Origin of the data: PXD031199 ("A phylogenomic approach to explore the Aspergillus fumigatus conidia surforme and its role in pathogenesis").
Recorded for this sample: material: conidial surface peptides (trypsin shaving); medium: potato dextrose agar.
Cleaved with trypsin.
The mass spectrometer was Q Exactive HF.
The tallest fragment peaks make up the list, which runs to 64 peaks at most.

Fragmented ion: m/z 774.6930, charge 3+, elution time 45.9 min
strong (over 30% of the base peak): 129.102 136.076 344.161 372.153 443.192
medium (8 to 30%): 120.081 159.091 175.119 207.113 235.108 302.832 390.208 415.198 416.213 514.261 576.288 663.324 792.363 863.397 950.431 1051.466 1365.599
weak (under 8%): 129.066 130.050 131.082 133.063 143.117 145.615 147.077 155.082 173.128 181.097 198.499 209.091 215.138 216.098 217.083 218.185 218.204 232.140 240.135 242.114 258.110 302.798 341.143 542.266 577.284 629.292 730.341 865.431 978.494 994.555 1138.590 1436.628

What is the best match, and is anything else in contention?
[Gln->pyro-Glu]-QPYAVSEKAGEQTSAESWGTGR
Estimated probability: 99%

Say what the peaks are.
int(AG): 129.066
Imm-Y: 136.076
Imm-W: 159.091
y1: 175.119
a2: 181.097
int(YA-CO): 207.113
b2: 209.091
int(GTG): 216.098
int(SE): 217.083
y2: 232.140
int(YA): 235.108
int(EQ): 258.110
a3: 344.161
b3: 372.153
y4: 390.208
a4: 415.198
int(SEKA): 416.213
b4: 443.192
b5: 542.266
y5: 576.288
b6: 629.292
y6: 663.324
b14++: 730.341
y7: 792.363
y8: 863.397
y9: 950.431
y10: 1051.466
y13: 1365.599
y14: 1436.628

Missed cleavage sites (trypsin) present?
1, after K8.

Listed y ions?
y1, y2, y4, y5, y6, y7, y8, y9, y10, y13 and y14.